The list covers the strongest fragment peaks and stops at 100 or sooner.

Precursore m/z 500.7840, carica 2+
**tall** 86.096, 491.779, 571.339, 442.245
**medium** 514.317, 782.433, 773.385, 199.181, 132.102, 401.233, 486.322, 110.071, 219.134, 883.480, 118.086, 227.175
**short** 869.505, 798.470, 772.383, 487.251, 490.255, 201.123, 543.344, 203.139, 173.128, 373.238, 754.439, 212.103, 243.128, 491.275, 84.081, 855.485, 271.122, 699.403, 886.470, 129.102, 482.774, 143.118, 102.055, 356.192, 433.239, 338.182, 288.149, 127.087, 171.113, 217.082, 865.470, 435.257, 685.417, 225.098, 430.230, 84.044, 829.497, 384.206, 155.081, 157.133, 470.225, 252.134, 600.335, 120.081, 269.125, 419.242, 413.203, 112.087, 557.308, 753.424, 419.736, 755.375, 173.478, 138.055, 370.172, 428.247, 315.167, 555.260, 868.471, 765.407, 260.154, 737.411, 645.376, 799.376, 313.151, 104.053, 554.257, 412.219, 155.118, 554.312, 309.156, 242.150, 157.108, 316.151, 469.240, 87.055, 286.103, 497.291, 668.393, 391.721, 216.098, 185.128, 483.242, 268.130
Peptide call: RMLLGPNTV 99%
Formula: C43H77N13O12S | Calculated monoisotopic mass: 999.5535 Da | Bonds covered: 7 of 8 | Taxon: Homo sapiens | Order not shown by the fragments: R1-M2
Matched peaks: imm. L/I 86.096, precursor-H2O++ 491.779, b5 571.339, b8++ 442.245, b4 514.317, b7 782.433, int LL-CO 199.181, b3 401.233, a4 486.322, y2 219.134, b8 883.480, y1 118.086, int LL 227.175, y5 487.251, y2-H2O 201.123, a5 543.344, a3 373.238, a7 754.439, int PN 212.103, a8 855.485, b2-NH3 271.122, int LG-CO 143.118, b8-H2O++ 433.239, b2 288.149, int GP-CO 127.087, int LG 171.113, b8-H2O 865.470, y4 430.230, b3-NH3 384.206, int GP 155.081, y5-NH3 470.225, y6 600.335, int GPN 269.125, y4-NH3 413.203, imm. R-NH3 112.087, int GPNT 370.172, y3-H2O 315.167, b7-NH3 765.407, a2 260.154, int PNT 313.151, imm. M 104.053, y4-H2O 412.219, b5-NH3 554.312, y3-NH3 316.151, y5-H2O 469.240, imm. N 87.055, b4-NH3 497.291, b6 668.393, b7++ 391.721, int NT 216.098

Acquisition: Derived from Homo sapiens. Sample details: run type: fraction series; strain: SK-N-MC expressing HLA-A*02:01; material: cells; health: Ewing sarcoma; treatment: interferon gamma; dose: 100 IU/mL; time: 24 h; extract: HLA class I peptides (bb7.2 immunoprecipitation); fraction: 10. Which protease was used? None; the peptides were measured undigested. Instrument: Orbitrap Fusion, HCD.